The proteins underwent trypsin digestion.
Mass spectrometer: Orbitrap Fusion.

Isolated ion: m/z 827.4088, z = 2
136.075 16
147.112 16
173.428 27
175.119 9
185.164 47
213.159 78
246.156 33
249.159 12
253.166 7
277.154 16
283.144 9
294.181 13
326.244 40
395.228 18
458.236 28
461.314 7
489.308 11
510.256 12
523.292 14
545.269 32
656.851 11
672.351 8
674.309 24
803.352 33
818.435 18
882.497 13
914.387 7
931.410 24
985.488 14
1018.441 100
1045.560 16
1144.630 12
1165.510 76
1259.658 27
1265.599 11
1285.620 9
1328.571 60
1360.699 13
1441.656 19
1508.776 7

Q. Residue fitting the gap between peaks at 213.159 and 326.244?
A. Gap: 113.085 | Match: leucine or isoleucine (L/I) | Residue mass: 113.084

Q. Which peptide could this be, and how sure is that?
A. VIIYFSQEESPDAR
Confidence in the match: confident
Runners-up: nothing close

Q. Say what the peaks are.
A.
- imm. Y, 136.075
- y1, 175.119
- a2, 185.164
- b2, 213.159
- y2, 246.156
- int(IY-CO), 249.159
- int(IY), 277.154
- b3, 326.244
- y4, 458.236
- a4, 461.314
- b4, 489.308
- y5, 545.269
- y6, 674.309
- y7, 803.352
- y8-NH3, 914.387
- y8, 931.410
- y9, 1018.441
- y10, 1165.510
- y11, 1328.571
- y12, 1441.656
Looks chimeric with: IRVPESSLYVDTFK [z=2] - y1 147.112, y2 294.181, y3 395.228, y4 510.256, b8 882.497, b9 1045.560, b10 1144.630, b11 1259.658, y11 1285.620